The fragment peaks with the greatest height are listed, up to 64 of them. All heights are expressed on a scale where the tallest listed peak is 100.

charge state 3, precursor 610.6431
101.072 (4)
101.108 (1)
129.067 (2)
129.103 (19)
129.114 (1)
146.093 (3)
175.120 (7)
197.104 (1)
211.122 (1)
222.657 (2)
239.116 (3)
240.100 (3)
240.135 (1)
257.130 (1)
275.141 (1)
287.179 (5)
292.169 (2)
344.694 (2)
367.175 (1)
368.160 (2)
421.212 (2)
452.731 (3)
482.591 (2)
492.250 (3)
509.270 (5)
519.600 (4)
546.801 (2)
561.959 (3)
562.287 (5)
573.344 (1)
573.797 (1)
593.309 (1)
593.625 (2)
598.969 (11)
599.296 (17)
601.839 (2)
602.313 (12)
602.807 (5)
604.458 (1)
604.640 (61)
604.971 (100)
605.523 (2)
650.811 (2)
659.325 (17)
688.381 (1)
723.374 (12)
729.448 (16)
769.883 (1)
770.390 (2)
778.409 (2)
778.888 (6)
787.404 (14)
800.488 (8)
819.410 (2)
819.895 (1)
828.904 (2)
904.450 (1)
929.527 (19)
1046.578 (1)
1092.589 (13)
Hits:
1) QQQKNGEISEDELRR: 0.99
Modified residues: none
Calculated monoisotopic mass: 1828.9028 Da
Error: +2.6 ppm
Explained intensity: 64%
Bond coverage: 11 of 14
Measured neutral mass: 1828.907 Da
Peak identities: 604.971 [precursor-17^3], 604.640 [precursor-18^3], 659.325 [y11^2], 787.404 [y13^2], 602.313 [y10^2], 723.374 [y12^2], 175.120 [y1], 778.888 [y13-17^2], 287.179 [y4^2], 509.270 [y8^2], 101.072 [a1], 240.100 [b2-17], 239.116 [b2-18], 452.731 [y7^2], 344.694 [y5^2], 819.410 [b14-18^2], 650.811 [y11-17^2], 778.409 [y13-18^2], 222.657 [y3^2], 368.160 [b3-17], 688.381 [y5], 257.130 [b2], 129.114 [imm. R], 819.895 [b14-17^2], 367.175 [b3-18], 573.344 [y4], 593.309 [y10-18^2], 101.108 [imm. K], 904.450 [y7], 573.797 [y9^2]

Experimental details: Source organism: Desulfofundulus sp. TPOSR. Sample details: strain: TPOSR (DSM 110707); genome: GCF_011393055.1; material: cells; treatment: lactate (20 mM) as electron donor; time: mid-exponential phase. Cleaved with trypsin. Run on Orbitrap Exploris 480, fragmented with HCD.